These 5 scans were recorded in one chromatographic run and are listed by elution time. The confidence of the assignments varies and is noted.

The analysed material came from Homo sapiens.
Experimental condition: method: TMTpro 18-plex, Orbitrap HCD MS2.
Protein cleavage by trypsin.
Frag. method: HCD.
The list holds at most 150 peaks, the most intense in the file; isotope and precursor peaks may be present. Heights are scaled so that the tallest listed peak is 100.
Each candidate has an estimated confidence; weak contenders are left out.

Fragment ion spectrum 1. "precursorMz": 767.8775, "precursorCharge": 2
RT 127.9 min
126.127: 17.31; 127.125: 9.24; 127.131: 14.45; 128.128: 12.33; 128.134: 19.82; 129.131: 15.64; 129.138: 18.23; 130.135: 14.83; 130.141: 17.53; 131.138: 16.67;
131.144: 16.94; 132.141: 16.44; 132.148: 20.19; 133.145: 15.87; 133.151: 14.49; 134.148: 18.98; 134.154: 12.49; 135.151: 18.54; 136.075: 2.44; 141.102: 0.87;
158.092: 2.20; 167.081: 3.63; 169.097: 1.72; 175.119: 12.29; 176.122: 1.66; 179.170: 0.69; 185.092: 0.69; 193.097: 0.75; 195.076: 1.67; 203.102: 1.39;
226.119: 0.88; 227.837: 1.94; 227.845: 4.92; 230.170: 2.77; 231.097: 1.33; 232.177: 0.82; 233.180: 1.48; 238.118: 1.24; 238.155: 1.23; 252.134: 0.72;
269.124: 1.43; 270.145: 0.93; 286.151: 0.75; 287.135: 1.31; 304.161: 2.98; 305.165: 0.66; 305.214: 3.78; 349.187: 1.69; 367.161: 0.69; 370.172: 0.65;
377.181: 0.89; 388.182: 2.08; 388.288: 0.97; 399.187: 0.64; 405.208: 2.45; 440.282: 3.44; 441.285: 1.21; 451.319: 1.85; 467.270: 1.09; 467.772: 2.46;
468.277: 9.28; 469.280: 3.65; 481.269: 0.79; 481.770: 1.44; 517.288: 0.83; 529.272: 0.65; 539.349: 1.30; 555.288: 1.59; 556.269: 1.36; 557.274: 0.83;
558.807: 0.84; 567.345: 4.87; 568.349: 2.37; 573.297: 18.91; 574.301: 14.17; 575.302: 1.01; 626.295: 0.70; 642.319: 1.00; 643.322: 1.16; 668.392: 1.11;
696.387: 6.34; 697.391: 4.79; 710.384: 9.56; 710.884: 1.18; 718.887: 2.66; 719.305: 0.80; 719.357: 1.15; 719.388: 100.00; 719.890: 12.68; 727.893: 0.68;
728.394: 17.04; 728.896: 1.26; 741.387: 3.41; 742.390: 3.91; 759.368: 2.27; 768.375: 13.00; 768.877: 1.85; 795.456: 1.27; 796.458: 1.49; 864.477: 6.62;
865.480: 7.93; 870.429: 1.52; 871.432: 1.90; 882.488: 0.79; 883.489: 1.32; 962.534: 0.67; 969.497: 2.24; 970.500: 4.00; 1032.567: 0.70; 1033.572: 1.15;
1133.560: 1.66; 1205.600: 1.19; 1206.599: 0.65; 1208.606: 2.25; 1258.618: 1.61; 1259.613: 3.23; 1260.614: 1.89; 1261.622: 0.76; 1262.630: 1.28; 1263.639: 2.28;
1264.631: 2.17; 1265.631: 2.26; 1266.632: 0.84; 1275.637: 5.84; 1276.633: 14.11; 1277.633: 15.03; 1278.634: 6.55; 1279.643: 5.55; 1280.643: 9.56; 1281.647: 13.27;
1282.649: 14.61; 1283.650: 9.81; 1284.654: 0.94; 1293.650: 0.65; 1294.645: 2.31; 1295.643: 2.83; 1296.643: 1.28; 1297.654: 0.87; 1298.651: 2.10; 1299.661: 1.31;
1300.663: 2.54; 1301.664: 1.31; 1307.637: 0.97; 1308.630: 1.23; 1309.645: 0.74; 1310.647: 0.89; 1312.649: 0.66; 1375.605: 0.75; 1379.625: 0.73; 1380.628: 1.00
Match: (tmtpro)-YVEVS(ph)PATER (99%)
Assigned peaks: 132.148 -> tag reporter; 128.134 -> tag reporter; 134.148 -> tag reporter; 573.297 -> y5; 135.151 -> tag reporter; 129.138 -> tag reporter; 130.141 -> tag reporter; 126.127 -> tag reporter; 131.144 -> tag reporter; 131.138 -> tag reporter; 132.141 -> tag reporter; 133.145 -> tag reporter; 129.131 -> tag reporter; 130.135 -> tag reporter; 133.151 -> tag reporter; 127.131 -> tag reporter; 574.301 -> y5 M+1; 134.154 -> tag reporter; 128.128 -> tag reporter; 175.119 -> y1; 468.277 -> b1; 127.125 -> tag reporter; 864.477 -> b5-H3PO4; 696.387 -> b3; 567.345 -> b2; 697.391 -> b3 M+1; 305.214 -> tag ion; 469.280 -> b1 M+1; 440.282 -> a1; 741.387 -> y7-H3PO4; 304.161 -> y2; 718.887 -> parent-H3PO4(2+); 405.208 -> y3; 136.075 -> immonium Y; 568.349 -> b2 M+1; 759.368 -> parent-NH3(2+); 969.497 -> y9-H3PO4; 158.092 -> y1-NH3; 388.182 -> y3-NH3; 176.122 -> y1 M+1; 555.288 -> y5-H2O; 870.429 -> y8-H3PO4; 556.269 -> y5-NH3; 287.135 -> y2-NH3; 539.349 -> a2; 795.456 -> b4; 441.285 -> a1 M+1; 668.392 -> a3; 575.302 -> y5 M+2; 642.319 -> y6-H3PO4; 270.145 -> PAT internal; 557.274 -> y5-NH3 M+1; 286.151 -> y2-H2O; 252.134 -> PAT-H2O internal; 1032.567 -> b7-H3PO4; 305.165 -> y2 M+1; 399.187 -> PATE internal

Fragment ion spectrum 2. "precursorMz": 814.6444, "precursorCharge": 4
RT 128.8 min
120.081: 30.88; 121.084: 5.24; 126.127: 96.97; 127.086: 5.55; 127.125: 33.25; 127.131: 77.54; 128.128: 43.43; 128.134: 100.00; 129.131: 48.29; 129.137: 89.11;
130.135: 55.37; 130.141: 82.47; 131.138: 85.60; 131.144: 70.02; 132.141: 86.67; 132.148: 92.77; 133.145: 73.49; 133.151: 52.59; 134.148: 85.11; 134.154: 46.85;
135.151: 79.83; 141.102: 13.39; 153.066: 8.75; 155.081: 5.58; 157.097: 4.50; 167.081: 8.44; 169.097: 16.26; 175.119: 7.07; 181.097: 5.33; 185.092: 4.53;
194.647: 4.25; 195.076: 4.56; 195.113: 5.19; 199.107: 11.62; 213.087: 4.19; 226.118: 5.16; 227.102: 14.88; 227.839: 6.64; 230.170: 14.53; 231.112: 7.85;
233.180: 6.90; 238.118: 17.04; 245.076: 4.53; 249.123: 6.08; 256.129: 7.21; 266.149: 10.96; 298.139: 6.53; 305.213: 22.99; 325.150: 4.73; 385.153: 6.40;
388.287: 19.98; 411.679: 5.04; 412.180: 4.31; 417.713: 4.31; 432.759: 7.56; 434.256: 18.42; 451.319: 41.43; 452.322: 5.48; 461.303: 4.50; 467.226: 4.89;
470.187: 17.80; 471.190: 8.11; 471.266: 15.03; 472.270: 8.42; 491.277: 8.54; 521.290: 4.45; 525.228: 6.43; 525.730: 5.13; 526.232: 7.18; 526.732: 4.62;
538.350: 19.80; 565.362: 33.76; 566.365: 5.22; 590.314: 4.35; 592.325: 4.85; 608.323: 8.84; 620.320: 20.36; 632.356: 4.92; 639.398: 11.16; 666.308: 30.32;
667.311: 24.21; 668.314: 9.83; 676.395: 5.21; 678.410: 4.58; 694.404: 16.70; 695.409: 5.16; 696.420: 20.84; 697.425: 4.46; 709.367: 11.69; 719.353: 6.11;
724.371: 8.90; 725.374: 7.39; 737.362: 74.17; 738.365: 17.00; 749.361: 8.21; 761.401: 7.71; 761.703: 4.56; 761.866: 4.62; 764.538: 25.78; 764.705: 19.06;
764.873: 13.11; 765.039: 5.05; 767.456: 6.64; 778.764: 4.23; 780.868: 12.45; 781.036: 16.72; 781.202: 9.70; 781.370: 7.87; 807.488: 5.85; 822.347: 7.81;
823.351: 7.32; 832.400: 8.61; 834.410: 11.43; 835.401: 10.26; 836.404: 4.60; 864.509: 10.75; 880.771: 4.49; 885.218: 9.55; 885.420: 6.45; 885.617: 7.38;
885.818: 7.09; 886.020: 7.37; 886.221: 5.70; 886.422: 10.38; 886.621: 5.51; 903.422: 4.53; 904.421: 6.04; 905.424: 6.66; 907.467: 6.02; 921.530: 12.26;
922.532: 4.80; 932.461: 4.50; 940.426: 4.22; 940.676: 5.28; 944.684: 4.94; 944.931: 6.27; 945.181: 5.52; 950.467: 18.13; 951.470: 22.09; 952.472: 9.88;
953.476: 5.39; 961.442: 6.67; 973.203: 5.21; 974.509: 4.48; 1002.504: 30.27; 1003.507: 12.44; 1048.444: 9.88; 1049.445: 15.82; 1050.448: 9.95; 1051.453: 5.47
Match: (tmtpro)-ESSEPPAPASSPEAAS(ph)PTEQGPAGTSK(tmtpro) (45%); (tmtpro)-ESSEPPAPASS(ph)PEAASPTEQGPAGTSK(tmtpro) (35%); (tmtpro)-ESSEPPAPAS(ph)SPEAASPTEQGPAGTSK(tmtpro) (10%)
Too few site-determining ions to place the modification firmly.
Assigned peaks for the leading candidate: 128.134 -> tag reporter; 126.127 -> tag reporter; 132.148 -> tag reporter; 129.137 -> tag reporter; 132.141 -> tag reporter; 131.138 -> tag reporter; 134.148 -> tag reporter; 130.141 -> tag reporter; 135.151 -> tag reporter; 127.131 -> tag reporter; 737.362 -> b4; 133.145 -> tag reporter; 131.144 -> tag reporter; 130.135 -> tag reporter; 133.151 -> tag reporter; 129.131 -> tag reporter; 134.154 -> tag reporter; 128.128 -> tag reporter; 451.319 -> y1; 127.125 -> tag reporter; 1002.504 -> b7; 305.213 -> tag ion; 696.420 -> y4; 538.350 -> y2; 434.256 -> b1; 238.118 -> PAS-H2O internal; 738.365 -> b4 M+1; 1003.507 -> b7 M+1; 921.530 -> y7; 709.367 -> a4; 834.410 -> b5; 639.398 -> y3; 266.149 -> PPA internal; 864.509 -> y6; 608.323 -> b3; 432.759 -> y6(2+); 256.129 -> PAS internal; 767.456 -> y5; 298.139 -> PEA internal; 719.353 -> b4-H2O; 907.467 -> y16-H3PO4(2+); 452.322 -> y1 M+1; 226.118 -> GPA internal; 922.532 -> y7 M+1; 678.410 -> y4-H2O; 974.509 -> a7; 697.425 -> y4 M+1; 521.290 -> b2; 590.314 -> b3-H2O; 412.180 -> EQGP internal

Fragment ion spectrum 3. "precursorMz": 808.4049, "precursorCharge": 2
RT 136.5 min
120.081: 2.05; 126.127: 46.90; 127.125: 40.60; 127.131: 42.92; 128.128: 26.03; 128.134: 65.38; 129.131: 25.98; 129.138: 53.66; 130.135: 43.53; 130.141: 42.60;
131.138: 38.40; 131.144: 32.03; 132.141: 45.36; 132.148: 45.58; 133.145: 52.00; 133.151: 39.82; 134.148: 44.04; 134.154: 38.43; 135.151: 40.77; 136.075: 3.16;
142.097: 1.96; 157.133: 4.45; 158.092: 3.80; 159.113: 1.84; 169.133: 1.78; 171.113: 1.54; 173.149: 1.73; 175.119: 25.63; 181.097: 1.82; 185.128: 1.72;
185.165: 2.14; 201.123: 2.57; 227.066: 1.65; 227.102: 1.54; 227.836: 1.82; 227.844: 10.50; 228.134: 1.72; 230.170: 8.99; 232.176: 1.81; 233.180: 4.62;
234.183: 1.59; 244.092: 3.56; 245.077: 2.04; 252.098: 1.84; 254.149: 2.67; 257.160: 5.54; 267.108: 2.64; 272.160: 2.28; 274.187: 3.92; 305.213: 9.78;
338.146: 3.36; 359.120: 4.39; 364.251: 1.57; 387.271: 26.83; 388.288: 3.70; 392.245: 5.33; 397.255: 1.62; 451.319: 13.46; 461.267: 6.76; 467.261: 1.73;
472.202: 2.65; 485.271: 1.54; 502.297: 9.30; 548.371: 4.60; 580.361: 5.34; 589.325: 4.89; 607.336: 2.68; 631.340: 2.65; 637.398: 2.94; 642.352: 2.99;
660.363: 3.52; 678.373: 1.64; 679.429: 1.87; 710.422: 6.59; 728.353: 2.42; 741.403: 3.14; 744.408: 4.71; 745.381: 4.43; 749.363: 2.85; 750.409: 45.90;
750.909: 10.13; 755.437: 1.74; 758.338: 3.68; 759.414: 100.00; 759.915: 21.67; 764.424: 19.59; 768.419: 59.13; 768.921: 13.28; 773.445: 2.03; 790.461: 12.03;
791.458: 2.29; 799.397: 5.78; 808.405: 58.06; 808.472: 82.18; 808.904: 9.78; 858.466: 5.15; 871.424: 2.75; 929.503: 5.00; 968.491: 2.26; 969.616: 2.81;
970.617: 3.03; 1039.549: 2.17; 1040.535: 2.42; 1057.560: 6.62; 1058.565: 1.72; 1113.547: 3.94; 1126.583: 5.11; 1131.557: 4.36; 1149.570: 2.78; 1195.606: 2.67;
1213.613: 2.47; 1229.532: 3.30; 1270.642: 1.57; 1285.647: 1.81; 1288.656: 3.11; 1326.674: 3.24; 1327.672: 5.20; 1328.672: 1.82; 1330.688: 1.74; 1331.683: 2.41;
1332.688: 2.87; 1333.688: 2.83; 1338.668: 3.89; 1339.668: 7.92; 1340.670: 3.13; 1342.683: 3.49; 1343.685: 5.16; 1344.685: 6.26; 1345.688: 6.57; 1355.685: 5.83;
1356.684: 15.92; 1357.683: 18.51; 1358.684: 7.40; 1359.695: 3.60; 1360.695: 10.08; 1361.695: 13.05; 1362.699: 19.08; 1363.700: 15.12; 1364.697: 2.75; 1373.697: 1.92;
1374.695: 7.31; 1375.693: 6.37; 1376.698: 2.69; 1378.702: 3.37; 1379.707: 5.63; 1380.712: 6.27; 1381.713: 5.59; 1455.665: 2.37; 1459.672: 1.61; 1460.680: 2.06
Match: (tmtpro)-SS(ph)QALNEDIVR (99%)
Assigned peaks: 759.414 -> parent-H3PO4(2+); 128.134 -> tag reporter; 808.405 -> parent(2+); 129.138 -> tag reporter; 133.145 -> tag reporter; 126.127 -> tag reporter; 132.148 -> tag reporter; 132.141 -> tag reporter; 134.148 -> tag reporter; 130.135 -> tag reporter; 127.131 -> tag reporter; 130.141 -> tag reporter; 135.151 -> tag reporter; 127.125 -> tag reporter; 133.151 -> tag reporter; 134.154 -> tag reporter; 131.138 -> tag reporter; 131.144 -> tag reporter; 387.271 -> y3; 128.128 -> tag reporter; 129.131 -> tag reporter; 175.119 -> y1; 759.915 -> parent-H3PO4(2+) M+1; 305.213 -> tag ion; 808.904 -> parent(2+) M+1; 502.297 -> y4; 461.267 -> b2-H3PO4; 1057.560 -> y9; 799.397 -> parent-H2O(2+); 257.160 -> y2-NH3; 392.245 -> b1; 858.466 -> y7; 1126.583 -> y10-H3PO4; 929.503 -> y8; 589.325 -> b3-H3PO4; 745.381 -> y6; 359.120 -> NED internal; 1131.557 -> b8-H3PO4; 274.187 -> y2; 158.092 -> y1-NH3; 758.338 -> b4; 660.363 -> b4-H3PO4; 1229.532 -> b8; 871.424 -> b5; 631.340 -> y5; 472.202 -> LNED internal; 728.353 -> y6-NH3; 1040.535 -> y9-NH3; 1039.549 -> y9-H2O; 773.445 -> b5-H3PO4; 1058.565 -> y9 M+1; 364.251 -> a1; 485.271 -> y4-NH3

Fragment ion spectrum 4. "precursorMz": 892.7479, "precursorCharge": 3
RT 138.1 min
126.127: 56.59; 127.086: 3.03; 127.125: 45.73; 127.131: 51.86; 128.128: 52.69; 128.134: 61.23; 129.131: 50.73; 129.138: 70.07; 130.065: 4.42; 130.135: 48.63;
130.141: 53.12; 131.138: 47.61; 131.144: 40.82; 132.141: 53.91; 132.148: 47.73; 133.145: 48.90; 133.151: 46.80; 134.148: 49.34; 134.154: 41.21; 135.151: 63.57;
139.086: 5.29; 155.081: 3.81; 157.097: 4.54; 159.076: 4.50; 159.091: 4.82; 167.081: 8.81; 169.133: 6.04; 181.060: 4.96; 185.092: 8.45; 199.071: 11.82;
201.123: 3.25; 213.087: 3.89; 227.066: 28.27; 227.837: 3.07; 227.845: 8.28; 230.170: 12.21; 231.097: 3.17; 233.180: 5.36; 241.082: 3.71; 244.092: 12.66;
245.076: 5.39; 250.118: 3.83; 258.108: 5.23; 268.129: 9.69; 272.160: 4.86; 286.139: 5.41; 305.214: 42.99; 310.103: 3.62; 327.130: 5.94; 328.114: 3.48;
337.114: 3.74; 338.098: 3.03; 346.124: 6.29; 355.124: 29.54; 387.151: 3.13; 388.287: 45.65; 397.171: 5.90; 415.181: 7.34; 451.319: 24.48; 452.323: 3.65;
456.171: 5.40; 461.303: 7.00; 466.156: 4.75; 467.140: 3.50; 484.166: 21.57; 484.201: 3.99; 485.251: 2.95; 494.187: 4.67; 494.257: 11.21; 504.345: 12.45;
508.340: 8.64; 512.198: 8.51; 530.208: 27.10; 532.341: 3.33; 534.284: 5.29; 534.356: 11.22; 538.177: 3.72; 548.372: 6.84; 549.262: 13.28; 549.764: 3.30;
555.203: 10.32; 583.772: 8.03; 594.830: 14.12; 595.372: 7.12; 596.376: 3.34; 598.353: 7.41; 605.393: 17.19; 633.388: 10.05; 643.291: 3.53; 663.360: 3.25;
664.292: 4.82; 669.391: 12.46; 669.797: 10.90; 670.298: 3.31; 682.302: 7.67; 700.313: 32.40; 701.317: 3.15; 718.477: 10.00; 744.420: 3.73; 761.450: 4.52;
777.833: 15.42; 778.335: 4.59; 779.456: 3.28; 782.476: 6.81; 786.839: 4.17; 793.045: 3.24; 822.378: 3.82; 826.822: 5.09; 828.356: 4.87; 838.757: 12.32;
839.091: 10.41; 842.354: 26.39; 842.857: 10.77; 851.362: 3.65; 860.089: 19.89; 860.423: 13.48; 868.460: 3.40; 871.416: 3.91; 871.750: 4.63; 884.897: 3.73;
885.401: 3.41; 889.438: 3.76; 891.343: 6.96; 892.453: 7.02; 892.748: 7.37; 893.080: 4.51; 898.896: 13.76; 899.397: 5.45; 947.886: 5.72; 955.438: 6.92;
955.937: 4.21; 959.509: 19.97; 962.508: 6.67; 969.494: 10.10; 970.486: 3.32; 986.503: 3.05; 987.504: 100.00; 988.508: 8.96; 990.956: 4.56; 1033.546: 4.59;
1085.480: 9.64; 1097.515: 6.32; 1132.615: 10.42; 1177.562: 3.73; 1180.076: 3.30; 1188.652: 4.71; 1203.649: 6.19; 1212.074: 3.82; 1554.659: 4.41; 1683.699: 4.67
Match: (tmtpro)-NDREYDS(ph)GDTDEIIAM(ox)K(tmtpro) (99%)
Assigned peaks: 129.138 -> tag reporter; 135.151 -> tag reporter; 128.134 -> tag reporter; 126.127 -> tag reporter; 132.141 -> tag reporter; 130.141 -> tag reporter; 128.128 -> tag reporter; 127.131 -> tag reporter; 129.131 -> tag reporter; 134.148 -> tag reporter; 133.145 -> tag reporter; 130.135 -> tag reporter; 132.148 -> tag reporter; 131.138 -> tag reporter; 133.151 -> tag reporter; 127.125 -> tag reporter; 305.214 -> tag ion; 134.154 -> tag reporter; 131.144 -> tag reporter; 842.354 -> b12-H3PO4(2+); 451.319 -> y1; 860.089 -> parent-H3PO4(3+); 605.393 -> y3-CH4SO; 777.833 -> b11-H3PO4(2+); 898.896 -> b13-H3PO4(2+); 860.423 -> parent-H3PO4(3+) M+1; 549.262 -> b6(2+); 669.391 -> y3; 534.356 -> y2-CH4SO; 669.797 -> b9-H3PO4(2+); 842.857 -> b12-H3PO4(2+) M+1; 718.477 -> y4-CH4SO; 583.772 -> b7-H3PO4(2+); 598.353 -> y2; 892.748 -> parent(3+); 955.438 -> b14-H3PO4(2+); 782.476 -> y4; 1097.515 -> b6; 947.886 -> b13(2+); 899.397 -> b13-H3PO4(2+) M+1; 534.284 -> b2; 826.822 -> b11(2+); 1683.699 -> b12-H3PO4; 871.750 -> parent-CH4SO(3+) M+1; 778.335 -> b11-H3PO4(2+) M+1; 990.956 -> b15-H3PO4(2+); 893.080 -> parent(3+) M+1; 1554.659 -> b11-H3PO4; 955.937 -> b14-H3PO4(2+) M+1; 871.416 -> parent-CH4SO(3+); 452.323 -> y1 M+1; 670.298 -> b9-H3PO4(2+) M+1; 549.764 -> b6(2+) M+1

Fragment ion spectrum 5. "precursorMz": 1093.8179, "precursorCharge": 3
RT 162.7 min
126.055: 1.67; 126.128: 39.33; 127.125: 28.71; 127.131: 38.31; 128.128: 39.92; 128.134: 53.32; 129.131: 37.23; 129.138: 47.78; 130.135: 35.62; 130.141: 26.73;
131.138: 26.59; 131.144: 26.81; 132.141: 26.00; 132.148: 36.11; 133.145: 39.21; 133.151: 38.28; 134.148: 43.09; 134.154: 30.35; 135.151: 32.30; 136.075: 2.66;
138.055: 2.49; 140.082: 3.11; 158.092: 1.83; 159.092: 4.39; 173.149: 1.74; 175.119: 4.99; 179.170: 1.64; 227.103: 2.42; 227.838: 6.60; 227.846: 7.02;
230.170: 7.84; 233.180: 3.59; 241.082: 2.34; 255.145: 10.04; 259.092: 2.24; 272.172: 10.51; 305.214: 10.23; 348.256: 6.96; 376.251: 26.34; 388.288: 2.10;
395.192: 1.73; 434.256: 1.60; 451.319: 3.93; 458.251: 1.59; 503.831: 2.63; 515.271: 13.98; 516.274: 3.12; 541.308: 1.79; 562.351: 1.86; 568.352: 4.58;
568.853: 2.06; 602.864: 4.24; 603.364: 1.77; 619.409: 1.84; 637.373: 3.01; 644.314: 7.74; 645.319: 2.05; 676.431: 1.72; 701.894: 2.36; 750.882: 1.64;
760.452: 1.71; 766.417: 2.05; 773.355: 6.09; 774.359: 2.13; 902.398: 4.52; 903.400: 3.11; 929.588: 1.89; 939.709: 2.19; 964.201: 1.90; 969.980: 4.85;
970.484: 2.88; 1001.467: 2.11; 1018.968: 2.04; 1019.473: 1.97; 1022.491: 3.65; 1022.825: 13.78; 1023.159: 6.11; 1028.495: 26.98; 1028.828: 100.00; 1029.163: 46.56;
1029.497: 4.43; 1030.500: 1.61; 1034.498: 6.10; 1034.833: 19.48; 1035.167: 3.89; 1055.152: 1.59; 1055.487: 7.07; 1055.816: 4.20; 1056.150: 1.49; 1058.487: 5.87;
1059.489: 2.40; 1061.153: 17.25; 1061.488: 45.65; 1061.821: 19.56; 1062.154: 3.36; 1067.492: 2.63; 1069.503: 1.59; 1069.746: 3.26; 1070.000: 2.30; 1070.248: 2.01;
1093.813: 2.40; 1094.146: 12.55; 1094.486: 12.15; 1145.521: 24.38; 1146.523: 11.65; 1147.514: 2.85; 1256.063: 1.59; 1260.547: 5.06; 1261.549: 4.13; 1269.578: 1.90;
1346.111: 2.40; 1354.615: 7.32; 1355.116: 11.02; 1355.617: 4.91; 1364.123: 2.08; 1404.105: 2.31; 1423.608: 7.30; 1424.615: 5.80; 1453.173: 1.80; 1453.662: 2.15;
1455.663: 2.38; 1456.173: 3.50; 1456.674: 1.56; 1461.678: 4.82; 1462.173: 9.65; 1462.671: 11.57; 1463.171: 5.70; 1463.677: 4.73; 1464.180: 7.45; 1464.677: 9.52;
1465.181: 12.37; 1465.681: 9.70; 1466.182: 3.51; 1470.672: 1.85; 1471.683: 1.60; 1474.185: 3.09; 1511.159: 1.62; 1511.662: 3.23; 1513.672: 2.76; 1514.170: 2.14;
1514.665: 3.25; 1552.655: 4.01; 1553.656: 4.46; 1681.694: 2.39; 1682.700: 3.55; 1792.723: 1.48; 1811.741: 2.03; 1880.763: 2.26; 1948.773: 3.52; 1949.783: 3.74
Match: (tmtpro)-APTK(tmtpro)ES(ph)S(ph)EEEYDSGVEEEGWPR (98%)
Assigned peaks: 128.134 -> tag reporter; 129.138 -> tag reporter; 1061.488 -> parent-H3PO4(3+) M+1; 134.148 -> tag reporter; 128.128 -> tag reporter; 126.128 -> tag reporter; 133.145 -> tag reporter; 127.131 -> tag reporter; 133.151 -> tag reporter; 129.131 -> tag reporter; 132.148 -> tag reporter; 130.135 -> tag reporter; 135.151 -> tag reporter; 134.154 -> tag reporter; 127.125 -> tag reporter; 131.144 -> tag reporter; 130.141 -> tag reporter; 131.138 -> tag reporter; 376.251 -> b1; 132.141 -> tag reporter; 1145.521 -> y10; 1061.821 -> parent-H3PO4(3+) M+2; 1061.153 -> parent-H3PO4(3+); 515.271 -> y4; 1146.523 -> y10 M+1; 272.172 -> y2; 305.214 -> tag ion; 255.145 -> y2-NH3; 644.314 -> y5; 1423.608 -> y12; 348.256 -> a1; 773.355 -> y6; 1058.487 -> y9; 1424.615 -> y12 M+1; 1260.547 -> y11; 175.119 -> y1; 568.352 -> b5(2+); 902.398 -> y7; 1553.656 -> y13 M+1; 159.092 -> immonium W; 602.864 -> b6-H3PO4(2+); 1261.549 -> y11 M+1; 1552.655 -> y13; 1682.700 -> y14 M+1; 1062.154 -> parent-H3PO4(3+) M+3; 516.274 -> y4 M+1; 903.400 -> y7 M+1; 136.075 -> immonium Y; 503.831 -> b4(2+); 1093.813 -> parent(3+); 1059.489 -> y9 M+1; 1681.694 -> y14; 774.359 -> y6 M+1; 1001.467 -> y8; 568.853 -> b5(2+) M+1; 645.319 -> y5 M+1; 1018.968 -> b12-H3PO4(2+); 1019.473 -> b12-H3PO4(2+) M+1; 1269.578 -> b17-H3PO4(2+); 158.092 -> y1-NH3; 603.364 -> b6-H3PO4(2+) M+1; 760.452 -> PTK(tmtpro)E internal; 750.882 -> b8-H3PO4(2+); 458.251 -> y3; 1792.723 -> y15-H2O